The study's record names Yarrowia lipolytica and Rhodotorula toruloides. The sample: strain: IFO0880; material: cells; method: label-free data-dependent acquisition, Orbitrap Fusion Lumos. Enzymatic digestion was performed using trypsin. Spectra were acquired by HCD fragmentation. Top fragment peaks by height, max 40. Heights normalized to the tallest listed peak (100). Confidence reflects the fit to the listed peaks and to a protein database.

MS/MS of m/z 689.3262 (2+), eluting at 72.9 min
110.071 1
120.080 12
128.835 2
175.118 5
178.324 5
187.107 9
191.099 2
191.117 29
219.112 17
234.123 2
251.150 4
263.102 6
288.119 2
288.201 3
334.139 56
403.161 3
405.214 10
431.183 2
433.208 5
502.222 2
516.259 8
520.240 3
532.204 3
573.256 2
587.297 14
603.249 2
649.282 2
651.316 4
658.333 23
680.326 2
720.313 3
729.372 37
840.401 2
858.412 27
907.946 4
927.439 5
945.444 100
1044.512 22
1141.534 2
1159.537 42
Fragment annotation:
ion	m/z
y1+ +R	175.118
y2+ +L	288.201
y3+ +C(+125.05)	516.259
y4+ +A	587.297
y5+ +A	658.333
y6+ +A	729.372
y7+ +E	858.412
y8+ +S	945.444
y9+ +V	1044.512
y10+ +D	1159.537
b2+ +AF	219.112
b3+ +D	334.139
b4+ +V	433.208
b5+ +S	520.240
b6+ +E	649.282
b7+ +A	720.313
y7-H2O+	840.401
y8-H2O+	927.439
y10-H2O+	1141.534
a2+	191.117
a4+	405.214
parent-H2O++	680.326
int. VS	187.107
int. FD	263.102
int. SEA	288.119
imm F	120.080
Best hit: AFDVSEAAAC(+125.05)LR
How sure: 99%
Could also be: none
Molecular formula: C59H92N16O20S; Precursor error: -1.2 ppm; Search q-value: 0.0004; Residues whose order the peaks leave open: A1-F2